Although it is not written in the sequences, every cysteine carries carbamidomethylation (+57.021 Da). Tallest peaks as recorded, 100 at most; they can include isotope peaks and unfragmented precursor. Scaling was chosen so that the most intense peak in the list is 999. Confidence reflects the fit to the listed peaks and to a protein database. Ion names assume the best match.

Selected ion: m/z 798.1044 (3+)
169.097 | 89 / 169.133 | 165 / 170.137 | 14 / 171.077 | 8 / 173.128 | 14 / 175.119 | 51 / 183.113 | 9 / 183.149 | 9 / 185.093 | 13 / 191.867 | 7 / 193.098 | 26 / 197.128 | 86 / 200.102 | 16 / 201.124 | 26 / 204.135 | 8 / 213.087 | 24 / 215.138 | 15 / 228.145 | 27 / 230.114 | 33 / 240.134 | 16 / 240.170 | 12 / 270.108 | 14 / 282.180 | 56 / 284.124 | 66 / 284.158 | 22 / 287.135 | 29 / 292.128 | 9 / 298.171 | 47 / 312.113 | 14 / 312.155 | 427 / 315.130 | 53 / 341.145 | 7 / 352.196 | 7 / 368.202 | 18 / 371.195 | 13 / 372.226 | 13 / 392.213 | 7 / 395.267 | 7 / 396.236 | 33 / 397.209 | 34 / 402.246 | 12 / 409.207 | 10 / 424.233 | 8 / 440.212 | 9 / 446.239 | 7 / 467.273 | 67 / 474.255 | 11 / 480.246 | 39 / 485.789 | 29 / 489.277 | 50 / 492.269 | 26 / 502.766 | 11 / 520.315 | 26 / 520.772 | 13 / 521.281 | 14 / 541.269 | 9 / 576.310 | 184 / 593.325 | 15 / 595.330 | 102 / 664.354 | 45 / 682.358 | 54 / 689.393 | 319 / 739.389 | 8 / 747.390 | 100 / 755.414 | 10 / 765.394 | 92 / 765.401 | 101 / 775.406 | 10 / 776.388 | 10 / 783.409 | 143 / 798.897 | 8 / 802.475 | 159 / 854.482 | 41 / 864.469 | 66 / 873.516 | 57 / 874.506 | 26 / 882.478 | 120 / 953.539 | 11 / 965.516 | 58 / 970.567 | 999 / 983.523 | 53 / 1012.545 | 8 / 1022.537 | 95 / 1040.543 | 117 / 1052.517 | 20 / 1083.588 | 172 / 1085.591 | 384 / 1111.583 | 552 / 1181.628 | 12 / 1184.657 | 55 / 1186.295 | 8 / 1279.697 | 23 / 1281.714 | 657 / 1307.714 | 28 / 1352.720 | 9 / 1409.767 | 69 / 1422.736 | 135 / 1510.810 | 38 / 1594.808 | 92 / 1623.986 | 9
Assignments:
y1+ +R	175.119
y3+ +QV	402.246
y4+ +S	489.277
y5+ +S	576.310
y6+ +I	689.393
y7+ +I	802.475
y8+ +A	873.516
y9+ +P	970.567
y9++	485.789
y10+ +D	1085.591
y11+ +V	1184.657
y12+ +P	1281.714
y14+ +GA	1409.767
y15+ +T	1510.810
b2+ +RA	228.145
b4+ +PA	396.236
b5+ +A	467.273
b6+ +Q	595.330
b6++	298.171
b7+ +S	682.358
b8+ +T	783.409
b8++	392.213
b9+ +V	882.478
b10+ +T	983.523
b10++	492.269
b11+ +G	1040.543
b11++	520.772
b12+ +A	1111.583
b14+ +PV	1307.714
b15+ +D	1422.736
y9-NH3+	953.539
y15-NH3++	747.390
b7-H2O+	664.354
b8-H2O+	765.401
b9-H2O+	864.469
b10-H2O+	965.516
b11-H2O+	1022.537
a8+	755.414
a9+	854.482
a12+	1083.588
int(AP)	169.097
int(PV-CO)	169.133
int(TV-CO)	173.128
int(TV-H2O)	183.113
int(DP-CO)	185.093
int(PV)	197.128
int(AQ)	200.102
int(TV)	201.124
int(DP)	213.087
int(TGA)	230.114
int(APA)	240.134
int(PAI)	282.180
int(DPA)	284.124
int(AQS)	287.135
int(PVD)	312.155
int(PAII)	395.267
int(DPAI)	397.209
int(PVDP)	409.207
int(PVDPA)	480.246
int(PVDPAI)	593.325
int(PV-CO) isotope	170.137
Peptide call: RAPAAQSTVTGAPVDPAIISSQVR, almost certain, 99%
Modifications: none
Molecular formula: C102H174N32O34
Calculated mass: 2391.2870 Da
Precursor error: +1.8 ppm
Explained intensity: 90%
Bond coverage: 20 of 23
Observed mass: 2391.291 Da
Order not fixed by the main ion series: R1-A2, P3-A4, Q22-V23

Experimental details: The sample was prepared from Verticillium dahliae JR2. The proteins had been digested by trypsin. Which instrument? Q Exactive HF. Note that fragments of known charge are reported as if singly charged.